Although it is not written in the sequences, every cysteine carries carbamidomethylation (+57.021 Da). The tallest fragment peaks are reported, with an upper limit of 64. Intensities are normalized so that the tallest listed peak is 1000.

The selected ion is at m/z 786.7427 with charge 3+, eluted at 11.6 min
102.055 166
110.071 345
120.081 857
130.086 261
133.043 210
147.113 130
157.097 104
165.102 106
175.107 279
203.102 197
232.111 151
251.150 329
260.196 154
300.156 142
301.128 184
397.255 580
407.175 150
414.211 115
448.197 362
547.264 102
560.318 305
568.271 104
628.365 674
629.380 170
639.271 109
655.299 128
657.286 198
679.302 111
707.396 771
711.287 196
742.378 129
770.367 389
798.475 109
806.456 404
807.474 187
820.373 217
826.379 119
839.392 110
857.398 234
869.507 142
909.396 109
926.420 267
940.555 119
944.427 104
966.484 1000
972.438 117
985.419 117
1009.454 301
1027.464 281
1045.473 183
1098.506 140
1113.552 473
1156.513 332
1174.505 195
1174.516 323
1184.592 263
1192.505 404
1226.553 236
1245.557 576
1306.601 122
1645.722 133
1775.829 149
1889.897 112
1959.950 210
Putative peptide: HCAPSGTPTGPEILAAAVPPSSLK
Certainty: 90%
Mods: only the fixed ones
Calculated monoisotopic mass: 2357.2049 Da
Residues the ladder does not order: H1-T7, P8-T9, G10-E12, A17-V18, P19-S22
Annotated peaks: {"102.055": "immonium E", "110.071": "immonium H", "130.086": "y1-NH3", "133.043": "immonium C(cam)", "147.113": "y1", "260.196": "y2", "628.365": "y6", "711.287": "b7", "798.475": "y8", "869.507": "y9", "909.396": "b9", "940.555": "y10", "1174.505": "b12-H2O", "1192.505": "b12"}

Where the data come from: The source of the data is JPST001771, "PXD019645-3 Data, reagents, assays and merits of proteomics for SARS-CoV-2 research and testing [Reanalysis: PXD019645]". Cell lysates digested, peptides fractionated into many fractions (possibly stable isotope labelled), analysed by LC-MS/MS on an Orbitrap Fusion Lumos; reanalysed with MaxQuant. Sample conditions: material: cells. Digestion: trypsin. Measured on Orbitrap Fusion Lumos.